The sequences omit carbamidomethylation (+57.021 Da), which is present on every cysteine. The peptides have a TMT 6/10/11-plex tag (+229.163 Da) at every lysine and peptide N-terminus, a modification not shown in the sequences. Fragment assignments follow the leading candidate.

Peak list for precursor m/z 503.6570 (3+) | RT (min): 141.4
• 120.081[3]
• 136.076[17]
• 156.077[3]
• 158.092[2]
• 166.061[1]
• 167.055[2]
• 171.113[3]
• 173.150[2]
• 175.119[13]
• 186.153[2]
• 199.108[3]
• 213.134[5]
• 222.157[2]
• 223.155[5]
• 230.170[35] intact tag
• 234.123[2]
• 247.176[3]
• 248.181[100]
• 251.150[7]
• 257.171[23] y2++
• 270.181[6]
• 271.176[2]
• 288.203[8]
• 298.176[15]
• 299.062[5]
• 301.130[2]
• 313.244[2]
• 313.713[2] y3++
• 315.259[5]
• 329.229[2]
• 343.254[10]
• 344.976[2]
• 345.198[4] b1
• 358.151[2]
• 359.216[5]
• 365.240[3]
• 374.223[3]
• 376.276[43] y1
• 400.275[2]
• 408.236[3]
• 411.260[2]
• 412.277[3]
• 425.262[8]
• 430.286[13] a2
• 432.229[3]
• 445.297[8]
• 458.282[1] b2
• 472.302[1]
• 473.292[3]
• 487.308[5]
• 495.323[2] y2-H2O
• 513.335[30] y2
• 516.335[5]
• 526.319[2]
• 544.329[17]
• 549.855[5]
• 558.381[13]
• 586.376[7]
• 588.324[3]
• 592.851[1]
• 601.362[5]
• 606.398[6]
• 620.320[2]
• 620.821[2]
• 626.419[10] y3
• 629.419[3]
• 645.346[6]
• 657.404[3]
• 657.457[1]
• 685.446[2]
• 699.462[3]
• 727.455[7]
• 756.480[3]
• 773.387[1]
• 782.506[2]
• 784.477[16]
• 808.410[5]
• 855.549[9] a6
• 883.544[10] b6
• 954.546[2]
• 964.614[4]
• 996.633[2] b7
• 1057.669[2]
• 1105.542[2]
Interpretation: DLALQLLHK (high, 90%)
Modifications: only the fixed ones | Molecular formula: C64[13C]8H123N15[15N]2O17 | Error: -0.0 ppm | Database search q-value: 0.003 | Protein: Apoptosis-enhancing nuclease (AEN, Q8WTP8) | Position in protein: 236-244 | Species: Homo sapiens | Order not fixed by the main ion series: A3-L6

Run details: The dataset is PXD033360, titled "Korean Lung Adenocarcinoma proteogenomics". Sample source (organism): Homo sapiens. Sample details: material: lung tissue; clinical group: never-smoker lung adenocarcinoma without EGFR or ALK alteration; extract: tryptic peptides, high-pH reversed-phase fraction, global proteome; fraction: 6. Digestion: trypsin. Mass spectrometer: Q Exactive. Fragmentation method: HCD.